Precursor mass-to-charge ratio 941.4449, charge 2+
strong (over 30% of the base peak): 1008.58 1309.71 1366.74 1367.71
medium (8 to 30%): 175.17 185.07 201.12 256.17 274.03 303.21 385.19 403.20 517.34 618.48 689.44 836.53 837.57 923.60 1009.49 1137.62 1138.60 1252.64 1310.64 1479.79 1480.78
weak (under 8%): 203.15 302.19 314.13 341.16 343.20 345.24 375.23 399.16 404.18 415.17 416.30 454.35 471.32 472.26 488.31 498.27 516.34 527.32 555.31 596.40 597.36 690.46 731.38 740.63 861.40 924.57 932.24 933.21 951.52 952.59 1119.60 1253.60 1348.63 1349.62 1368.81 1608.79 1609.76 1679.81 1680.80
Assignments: 303.21 -> y3+ +GAR; 416.30 -> y4+ +I; 517.34 -> y5+ +T; 618.48 -> y6+ +T; 689.44 -> y7+ +A; 836.53 -> y8+ +F; 951.52 -> y9+ +D; 1008.58 -> y10+ +G; 1137.62 -> y11+ +E; 1252.64 -> y12+ +D; 1309.71 -> y13+ +G; 1366.74 -> y14+ +G; 1479.79 -> y15+ +L; 740.63 -> y15++; 203.15 -> b2+ +TT; 274.03 -> b3+ +A; 403.20 -> b4+ +E; 516.34 -> b5+ +L; 1119.60 -> y11-H2O+; 731.38 -> y15-H2O++; 185.07 -> b2-H2O+; 256.17 -> b3-H2O+; 385.19 -> b4-H2O+; 498.27 -> b5-H2O+; 555.31 -> b6-H2O+; 375.23 -> a4+; 488.31 -> a5+; 175.17 -> y1+ or a2+; 404.18 -> b4+ iso1; 690.46 -> y7+ iso1; 837.57 -> y8+ iso1; 952.59 -> y9+ iso1; 1009.49 -> y10+ iso1; 1138.60 -> y11+ iso1; 1253.60 -> y12+ iso1; 1310.64 -> y13+ iso1; 1367.71 -> y14+ iso1; 1480.78 -> y15+ iso1
Possible sequences:
  TTAELGGDEGDFATTIGAR - 99%
Calculated monoisotopic mass: 1880.8752 Da
Error: +0.0 ppm
Intensity explained: 81%
Cleavages seen: 15 of 18
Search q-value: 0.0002
Order not fixed by the main ion series: G17-R19

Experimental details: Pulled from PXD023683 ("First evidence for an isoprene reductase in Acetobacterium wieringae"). The protease here was trypsin. The instrument was Orbitrap Fusion Lumos, and the fragmentation method was HCD. Expect fragment mass errors of up to 0.5 m/z.